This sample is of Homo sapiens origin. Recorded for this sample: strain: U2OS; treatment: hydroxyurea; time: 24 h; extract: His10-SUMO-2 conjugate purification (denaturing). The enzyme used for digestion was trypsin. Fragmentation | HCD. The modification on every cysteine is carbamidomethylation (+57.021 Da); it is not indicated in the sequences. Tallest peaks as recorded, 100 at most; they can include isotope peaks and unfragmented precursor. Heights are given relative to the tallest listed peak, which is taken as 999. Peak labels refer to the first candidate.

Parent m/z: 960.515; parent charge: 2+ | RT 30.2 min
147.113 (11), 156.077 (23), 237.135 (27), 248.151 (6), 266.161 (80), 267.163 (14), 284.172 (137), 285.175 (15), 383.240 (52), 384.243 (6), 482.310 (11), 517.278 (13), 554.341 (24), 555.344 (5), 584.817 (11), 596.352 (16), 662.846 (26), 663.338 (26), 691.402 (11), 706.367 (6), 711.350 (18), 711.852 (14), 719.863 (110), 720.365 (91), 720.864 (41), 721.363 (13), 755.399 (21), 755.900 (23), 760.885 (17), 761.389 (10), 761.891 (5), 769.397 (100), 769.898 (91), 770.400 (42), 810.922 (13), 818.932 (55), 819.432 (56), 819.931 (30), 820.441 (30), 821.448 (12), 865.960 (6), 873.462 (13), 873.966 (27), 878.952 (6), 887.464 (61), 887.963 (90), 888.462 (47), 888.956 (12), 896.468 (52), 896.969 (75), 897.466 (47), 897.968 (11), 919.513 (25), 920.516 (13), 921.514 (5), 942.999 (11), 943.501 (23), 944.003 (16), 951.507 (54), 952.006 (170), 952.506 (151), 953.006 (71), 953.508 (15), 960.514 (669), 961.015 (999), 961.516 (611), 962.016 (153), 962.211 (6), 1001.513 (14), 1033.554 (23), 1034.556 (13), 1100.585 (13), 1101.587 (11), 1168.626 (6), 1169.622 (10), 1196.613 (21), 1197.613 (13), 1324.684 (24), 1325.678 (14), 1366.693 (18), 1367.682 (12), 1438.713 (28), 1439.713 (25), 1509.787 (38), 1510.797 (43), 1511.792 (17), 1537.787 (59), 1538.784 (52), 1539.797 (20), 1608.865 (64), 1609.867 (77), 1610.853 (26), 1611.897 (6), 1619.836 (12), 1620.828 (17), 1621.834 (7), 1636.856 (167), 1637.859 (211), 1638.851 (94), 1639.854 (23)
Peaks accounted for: y1 at 147.113, int(VH) at 237.135, y2-H2O at 266.161, y2-H2O M+1 at 267.163, y2 at 284.172, y2 M+1 at 285.175, y3 at 383.240, y3 M+1 at 384.243, y4 at 482.310, b9^2 at 517.278, b5 at 554.341, b5 M+1 at 555.344, y5 at 596.352, b11^2 at 662.846, b6 at 691.402, b12-NH3^2 at 711.350, b12-NH3^2 M+1 at 711.852, b12^2 at 719.863, b12^2 M+1 at 720.365, b12^2 M+2 at 720.864, b12^2 M+3 at 721.363, b13-NH3^2 at 760.885, b13-NH3^2 M+1 at 761.389, b13-NH3^2 M+2 at 761.891, b13^2 at 769.397, b13^2 M+1 at 769.898, b13^2 M+2 at 770.400, b14^2 at 818.932, b14^2 M+1 at 819.432, b14^2 M+2 at 819.931, b15-NH3^2 at 878.952, y7 at 887.464, y7 M+1 at 888.462, b8 at 919.513, b8 M+1 at 920.516, b8 M+2 at 921.514, p-H2O^2 at 951.507, p-NH3^2 at 952.006, p-NH3^2 M+1 at 952.506, p-NH3^2 M+2 at 953.006, p-NH3^2 M+3 at 953.508, p^2 at 960.514, p^2 M+1 at 961.015, p^2 M+2 at 961.516, p^2 M+3 at 962.016, y8 at 1001.513, b9 at 1033.554, b9 M+1 at 1034.556, y9 at 1100.585, y9 M+1 at 1101.587, a10 at 1168.626, b10 at 1196.613, b10 M+1 at 1197.613, b11 at 1324.684, b11 M+1 at 1325.678, y11 at 1366.693, b12 at 1438.713, b12 M+1 at 1439.713, a13 at 1509.787, a13 M+1 at 1510.797, a13 M+2 at 1511.792, b13 at 1537.787, b13 M+1 at 1538.784, b13 M+2 at 1539.797, a14 at 1608.865, a14 M+1 at 1609.867, b14-NH3 at 1619.836, b14-NH3 M+1 at 1620.828, b14-NH3 M+2 at 1621.834, b14 at 1636.856, b14 M+1 at 1637.859, b14 M+2 at 1638.851, b14 M+3 at 1639.854
Candidate: NAVIRHEVNYQNVVHK
ID confidence: confident, 99%
Formula: C84H134N28O24 | Precursor neutral mass: 1919.015 Da | Order taken from the database: N1-R5